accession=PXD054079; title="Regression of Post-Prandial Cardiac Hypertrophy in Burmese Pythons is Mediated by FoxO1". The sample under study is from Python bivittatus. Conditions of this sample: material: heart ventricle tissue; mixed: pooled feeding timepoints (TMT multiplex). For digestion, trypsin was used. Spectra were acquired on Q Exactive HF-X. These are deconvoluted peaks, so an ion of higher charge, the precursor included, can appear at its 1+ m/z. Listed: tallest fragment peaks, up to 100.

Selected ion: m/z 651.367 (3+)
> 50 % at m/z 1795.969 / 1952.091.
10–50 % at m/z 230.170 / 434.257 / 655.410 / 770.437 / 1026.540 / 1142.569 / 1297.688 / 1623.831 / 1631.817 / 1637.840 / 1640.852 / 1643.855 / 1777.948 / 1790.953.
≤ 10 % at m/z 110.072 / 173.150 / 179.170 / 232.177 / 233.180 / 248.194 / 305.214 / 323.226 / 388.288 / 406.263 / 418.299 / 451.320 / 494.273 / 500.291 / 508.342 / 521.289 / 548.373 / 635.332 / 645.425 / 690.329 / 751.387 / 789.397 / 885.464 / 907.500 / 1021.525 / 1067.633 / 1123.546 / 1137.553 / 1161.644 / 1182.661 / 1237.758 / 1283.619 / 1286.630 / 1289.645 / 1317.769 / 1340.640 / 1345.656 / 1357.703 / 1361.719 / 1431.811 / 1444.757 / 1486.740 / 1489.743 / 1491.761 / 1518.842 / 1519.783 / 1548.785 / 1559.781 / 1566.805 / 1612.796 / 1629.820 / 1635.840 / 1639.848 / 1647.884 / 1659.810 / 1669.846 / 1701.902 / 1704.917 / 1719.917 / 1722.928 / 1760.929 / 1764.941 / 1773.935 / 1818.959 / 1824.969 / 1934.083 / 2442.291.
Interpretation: [+304.2071]-ESNK[+304.2071]DDFGK[+304.2071] (secure, 99%)
Formula: C67[13C]21H141N15[15N]6O27
Monoisotopic mass: 1951.0832 Da
Organism: Python bivittatus
Measured neutral mass: 1951.079 Da
Ion assignments: intact tag 305.214, a1 406.263, b1 434.257, y1 451.320, y2 508.342, b2 521.289, b3 635.332, y3 655.410, b8^2 751.387, y4 770.437, y5 885.464, b4 1067.633, b5 1182.661, b6 1297.688, y6 1317.769, y7 1431.811, b7 1444.757, y8 1518.842, precursor 1952.091